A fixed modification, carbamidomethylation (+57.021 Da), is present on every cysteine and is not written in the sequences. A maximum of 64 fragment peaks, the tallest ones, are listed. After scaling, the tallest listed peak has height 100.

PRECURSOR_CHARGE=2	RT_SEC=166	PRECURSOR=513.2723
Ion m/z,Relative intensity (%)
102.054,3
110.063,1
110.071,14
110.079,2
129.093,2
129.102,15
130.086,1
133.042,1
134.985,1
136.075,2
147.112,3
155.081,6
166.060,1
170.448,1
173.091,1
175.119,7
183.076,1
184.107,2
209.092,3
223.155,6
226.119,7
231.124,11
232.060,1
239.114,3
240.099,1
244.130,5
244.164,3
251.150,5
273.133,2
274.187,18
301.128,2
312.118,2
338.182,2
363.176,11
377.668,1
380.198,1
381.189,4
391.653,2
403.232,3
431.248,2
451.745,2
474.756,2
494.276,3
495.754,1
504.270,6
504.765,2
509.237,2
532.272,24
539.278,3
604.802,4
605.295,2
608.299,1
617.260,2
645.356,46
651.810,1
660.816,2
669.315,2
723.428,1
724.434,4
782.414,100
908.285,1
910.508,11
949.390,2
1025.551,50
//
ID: DKHIEEVR
Reliability: very strong
Precursor error: -0.1 ppm; Intensity explained: 64%; Bond coverage: 7 of 7; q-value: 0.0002; Observed mass: 1024.530 Da
Fragment annotation: imm E = 102.054, imm H = 110.071, y1 = 175.119, internal HI-28 = 223.155, b2-18 = 226.119, b2 = 244.130, internal HI = 251.150, y2 = 274.187, b3-18 = 363.176, b3 = 381.189, y3 = 403.232, b4 = 494.276, precursor-18^2 = 504.270, precursor-17^2 = 504.765, internal HIEE = 509.237, y4 = 532.272, b5-18 = 605.295, y5 = 645.356, y6 = 782.414, y7 = 910.508

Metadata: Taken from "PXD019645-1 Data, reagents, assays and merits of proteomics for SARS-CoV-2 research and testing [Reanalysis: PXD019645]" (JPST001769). The peptides come from proteins digested with trypsin. The mass spectrometer was Orbitrap Fusion Lumos.